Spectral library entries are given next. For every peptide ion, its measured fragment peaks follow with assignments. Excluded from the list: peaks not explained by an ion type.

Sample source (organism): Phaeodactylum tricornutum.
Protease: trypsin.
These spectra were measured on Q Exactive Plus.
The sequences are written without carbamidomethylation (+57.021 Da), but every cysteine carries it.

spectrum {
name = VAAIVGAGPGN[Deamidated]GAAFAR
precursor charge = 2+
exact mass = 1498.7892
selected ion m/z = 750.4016
Peak m/z	height	assignment
120.0806	100	imm(F)
143.1175	64	a2
171.1122	49	b2
175.1186	62	y1
242.1490	99	b3
256.1643	14	internal AAI
327.2377	30	a4
341.2164	12	internal AIVG
355.2335	29	b4
592.3178	72	y6
707.3409	19	y7
861.4170	33	y9
918.4404	66	y10
989.4777	32	y11
1046.4977	68	y12
1145.5660	34	y13
}
How sure: 0.98